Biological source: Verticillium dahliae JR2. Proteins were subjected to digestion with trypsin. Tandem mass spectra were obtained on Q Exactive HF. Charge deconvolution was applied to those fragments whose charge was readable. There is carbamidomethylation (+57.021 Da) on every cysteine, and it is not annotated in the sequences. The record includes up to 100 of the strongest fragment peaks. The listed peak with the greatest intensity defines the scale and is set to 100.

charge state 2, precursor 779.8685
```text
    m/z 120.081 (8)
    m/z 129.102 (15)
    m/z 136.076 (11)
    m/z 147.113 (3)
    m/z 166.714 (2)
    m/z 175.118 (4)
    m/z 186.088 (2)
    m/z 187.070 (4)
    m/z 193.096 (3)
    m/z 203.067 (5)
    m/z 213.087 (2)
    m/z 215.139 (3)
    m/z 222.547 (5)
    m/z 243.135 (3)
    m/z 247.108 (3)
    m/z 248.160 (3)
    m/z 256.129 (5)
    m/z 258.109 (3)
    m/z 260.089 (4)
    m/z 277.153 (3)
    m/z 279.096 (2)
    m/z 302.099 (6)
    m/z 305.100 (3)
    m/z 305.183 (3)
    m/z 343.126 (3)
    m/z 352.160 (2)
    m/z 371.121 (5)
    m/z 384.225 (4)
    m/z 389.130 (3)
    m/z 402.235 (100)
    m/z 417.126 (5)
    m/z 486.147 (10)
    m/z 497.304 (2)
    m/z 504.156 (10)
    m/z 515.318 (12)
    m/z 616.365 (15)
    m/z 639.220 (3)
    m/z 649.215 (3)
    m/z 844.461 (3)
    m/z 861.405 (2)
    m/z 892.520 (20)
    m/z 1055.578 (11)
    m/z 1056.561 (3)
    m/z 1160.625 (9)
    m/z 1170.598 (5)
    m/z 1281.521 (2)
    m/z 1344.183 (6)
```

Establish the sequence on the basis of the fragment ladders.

Since the precursor at m/z 779.8685 has charge 2+, its neutral mass is 1557.722 Da.

Start at 19.018 (water plus a proton) and follow the y series from the C-terminus:
y1 147.113: +128.095 = K
y2 248.160: +101.047 = T
y3 305.183: +57.023 = G
y4 402.235: +97.052 = P
y5 515.318: +113.083 = L/I
y6 616.365: +101.047 = T
y8 892.520: +276.155 = maybe L/I + Y; order not shown
y9 1055.578: +163.058 = Y
y10 1170.598: +115.020 = D
Going from the last y ion to the whole peptide (MH+): 388.13 = residues not identified by this step

b ladder, starting at 1.007 for a proton, read from the N-terminus:
b2 203.067: +202.060 = maybe A + M, or D + S; order not shown
b3 260.089: +57.022 = G
b4 389.130: +129.041 = E
b5 504.156: +115.026 = D

Together the steps give [202.060]GEDY[276.155]TLPGTK, with each open stretch written as its mass. Mass does not tell L from I, so L stands for either.

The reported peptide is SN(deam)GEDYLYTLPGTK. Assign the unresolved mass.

202.060 = SN(deam) (calculated 202.059)
276.155 = LY (calculated 276.147)
Peptide mass: 1557.720 Da (calculated).

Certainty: 98%
Ion assignments: y4 = 402.235, y8 = 892.520, y1-18 = 129.102, y6 = 616.365, y5 = 515.318, Y immonium = 136.076, y9 = 1055.578, b5 = 504.156, b5-18 = 486.147, internal N(deam)GE = 302.099, b4-18 = 371.121, internal PGT = 256.129, y10 = 1170.598, internal N(deam)GED = 417.126, b2 = 203.067, y4-18 = 384.225, b3 = 260.089, internal GE = 187.070, y1 = 147.113, b4 = 389.130, y2 = 248.160, internal YL = 277.153, internal TL = 215.139, b6-18 = 649.215, y3 = 305.183, internal DY = 279.096, y5-18 = 497.304